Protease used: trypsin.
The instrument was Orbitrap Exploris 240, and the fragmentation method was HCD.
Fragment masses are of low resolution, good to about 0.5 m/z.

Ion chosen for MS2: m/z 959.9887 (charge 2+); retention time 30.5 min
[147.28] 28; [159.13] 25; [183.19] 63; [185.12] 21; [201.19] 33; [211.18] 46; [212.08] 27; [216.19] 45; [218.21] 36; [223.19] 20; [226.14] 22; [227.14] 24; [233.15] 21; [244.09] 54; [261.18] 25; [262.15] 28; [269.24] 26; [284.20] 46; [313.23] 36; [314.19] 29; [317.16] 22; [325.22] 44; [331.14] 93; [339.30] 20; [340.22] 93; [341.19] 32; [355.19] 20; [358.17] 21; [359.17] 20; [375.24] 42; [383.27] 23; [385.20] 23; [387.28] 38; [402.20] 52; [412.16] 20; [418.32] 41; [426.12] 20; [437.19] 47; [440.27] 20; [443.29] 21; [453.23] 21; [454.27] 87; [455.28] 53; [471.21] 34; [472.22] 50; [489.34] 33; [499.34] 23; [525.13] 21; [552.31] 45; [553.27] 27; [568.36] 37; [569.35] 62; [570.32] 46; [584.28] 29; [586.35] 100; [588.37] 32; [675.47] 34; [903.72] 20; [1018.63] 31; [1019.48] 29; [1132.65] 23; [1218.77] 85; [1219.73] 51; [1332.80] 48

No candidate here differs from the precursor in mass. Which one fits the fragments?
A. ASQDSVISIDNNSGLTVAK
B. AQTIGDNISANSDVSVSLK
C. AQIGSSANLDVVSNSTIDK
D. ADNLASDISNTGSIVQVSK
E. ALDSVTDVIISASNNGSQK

Answer A: ASQDSVISIDNNSGLTVAK. Matched b and y ion counts: 12 for A, 5 for B, 4 for C, 1 for D and 4 for E.

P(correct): 99%
Peak labels:
m/z 1218.77: y12
m/z 402.20: b4
m/z 1219.73: y12 13C
m/z 472.22: b5-NH3
m/z 418.32: y4
m/z 218.21: y2
m/z 471.21: b5-H2O
m/z 675.47: y7
m/z 489.34: b5
m/z 588.37: y6 or b6
m/z 1018.63: y10
m/z 147.28: y1
m/z 269.24: b3-H2O
m/z 159.13: b2
m/z 385.20: b4-NH3
m/z 317.16: y3
m/z 443.29: y9-H2O++
m/z 903.72: y9